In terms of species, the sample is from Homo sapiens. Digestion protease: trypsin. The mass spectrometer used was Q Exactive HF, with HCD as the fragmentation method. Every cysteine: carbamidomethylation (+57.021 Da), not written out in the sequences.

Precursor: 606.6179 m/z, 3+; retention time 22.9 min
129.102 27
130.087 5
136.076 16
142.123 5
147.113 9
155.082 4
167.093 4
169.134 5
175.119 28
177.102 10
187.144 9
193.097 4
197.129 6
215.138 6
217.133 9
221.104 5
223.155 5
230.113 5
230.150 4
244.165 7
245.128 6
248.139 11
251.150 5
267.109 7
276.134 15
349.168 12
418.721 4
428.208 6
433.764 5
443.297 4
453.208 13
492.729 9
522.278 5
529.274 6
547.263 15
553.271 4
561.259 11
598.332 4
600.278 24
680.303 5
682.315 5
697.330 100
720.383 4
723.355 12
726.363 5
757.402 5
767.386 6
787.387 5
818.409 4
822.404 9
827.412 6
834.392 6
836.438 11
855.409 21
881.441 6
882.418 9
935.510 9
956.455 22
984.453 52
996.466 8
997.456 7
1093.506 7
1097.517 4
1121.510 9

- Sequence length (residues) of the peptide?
  Residues: 14.

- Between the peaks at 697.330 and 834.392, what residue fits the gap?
  The observed gap, 137.062, agrees with the residue mass of histidine (H), 137.059.

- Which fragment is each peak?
  * 175.119 = y1
* 453.208 = y3
* 600.278 = y4
* 697.330 = y5
* 349.168 = y5²⁺
* 834.392 = y6
* 251.150 = b2
* 522.278 = b4
* 726.363 = b6
* 855.409 = b7
* 428.208 = b7²⁺
* 984.453 = b8
* 492.729 = b8²⁺
* 1121.510 = b9
* 561.259 = b9²⁺
* 680.303 = y5-NH3
* 223.155 = a2
* 827.412 = a7
* 956.455 = a8
* 217.133 = PF-CO internal
* 245.128 = PF internal
* 267.109 = EH internal
* 136.076 = imm. Y

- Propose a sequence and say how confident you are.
  HLRDFGEEHPFYDR
Estimated confidence: 99%
Competing matches: none

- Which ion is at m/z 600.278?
  The m/z 600.278 peak is y4, meaning the last 4 residues (FYDR), charge 1+.

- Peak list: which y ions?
  y1, y3, y4, y5 and y6.